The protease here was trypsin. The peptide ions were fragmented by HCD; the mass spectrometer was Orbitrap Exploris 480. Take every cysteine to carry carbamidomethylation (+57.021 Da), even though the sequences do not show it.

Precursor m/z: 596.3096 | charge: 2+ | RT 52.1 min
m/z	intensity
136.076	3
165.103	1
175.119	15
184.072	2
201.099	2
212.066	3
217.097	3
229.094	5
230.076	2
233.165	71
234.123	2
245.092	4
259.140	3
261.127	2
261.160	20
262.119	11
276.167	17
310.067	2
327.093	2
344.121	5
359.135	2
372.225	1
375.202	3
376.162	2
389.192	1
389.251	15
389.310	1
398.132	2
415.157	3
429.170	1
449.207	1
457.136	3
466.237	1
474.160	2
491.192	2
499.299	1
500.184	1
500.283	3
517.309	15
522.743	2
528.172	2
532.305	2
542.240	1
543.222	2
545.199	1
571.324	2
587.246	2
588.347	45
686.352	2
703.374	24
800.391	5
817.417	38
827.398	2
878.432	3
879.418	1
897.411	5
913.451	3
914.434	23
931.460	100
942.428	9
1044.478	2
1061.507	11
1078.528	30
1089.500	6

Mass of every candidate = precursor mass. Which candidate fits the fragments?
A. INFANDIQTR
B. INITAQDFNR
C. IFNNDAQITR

C (IFNNDAQITR).

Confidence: confident, 99%
Matched peaks: 175.119 -> y1, 276.167 -> y2, 389.251 -> y3, 517.309 -> y4, 588.347 -> y5, 703.374 -> y6, 817.417 -> y7, 931.460 -> y8, 466.237 -> y8 2+, 1078.528 -> y9, 261.160 -> b2, 375.202 -> b3, 259.140 -> y2-NH3, 372.225 -> y3-NH3, 499.299 -> y4-H2O, 500.283 -> y4-NH3, 571.324 -> y5-NH3, 686.352 -> y6-NH3, 800.391 -> y7-NH3, 913.451 -> y8-H2O, 914.434 -> y8-NH3, 1061.507 -> y9-NH3, 587.246 -> b5-NH3, 233.165 -> a2, 201.099 -> int NN-CO, 229.094 -> int NN, 230.076 -> int ND, 234.123 -> int FN-CO, 262.119 -> int FN, 344.121 -> int NND, 376.162 -> int FNN, 415.157 -> int NNDA, 429.170 -> int NDAQ, 491.192 -> int FNND